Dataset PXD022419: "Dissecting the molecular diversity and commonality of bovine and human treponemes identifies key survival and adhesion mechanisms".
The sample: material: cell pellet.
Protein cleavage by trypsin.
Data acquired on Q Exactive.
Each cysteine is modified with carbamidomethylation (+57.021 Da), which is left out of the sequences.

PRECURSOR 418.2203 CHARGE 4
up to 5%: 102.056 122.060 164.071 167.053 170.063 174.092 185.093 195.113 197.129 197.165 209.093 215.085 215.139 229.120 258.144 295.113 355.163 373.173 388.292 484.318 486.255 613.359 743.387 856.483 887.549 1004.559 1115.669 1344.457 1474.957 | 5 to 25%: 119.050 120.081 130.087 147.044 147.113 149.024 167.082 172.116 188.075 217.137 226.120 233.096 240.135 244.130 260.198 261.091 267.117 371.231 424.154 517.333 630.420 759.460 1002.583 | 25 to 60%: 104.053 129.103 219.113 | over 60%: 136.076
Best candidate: YMEMIDKEIEKLK
Probability: 0.99
Lower-ranked matches: none in contention
Monoisotopic mass: 1668.8467 Da | Precursor error: +3.2 ppm | Backbone bonds with an ion: 11 of 12
Ion assignments:
ion	m/z
immonium E	102.056
immonium M	104.053
y1-H2O+	129.103
y1-NH3+	130.087
immonium Y	136.076
y1+	147.113
int(ID)	229.120
int(ME-CO)	233.096
int(KE-H2O)	240.135
int(DK)	244.130
int(KE)	258.144
y2+	260.198
int(ME)	261.091
a2+	267.117
b2+	295.113
int(DKE-H2O)	355.163
y6-H2O++	371.231
int(DKE)	373.173
y3+	388.292
b3+	424.154
int(IDKE)	486.255
y4+	517.333
y5+	630.420
y6+	759.460
y7+	887.549
y8+	1002.583
y9+	1115.669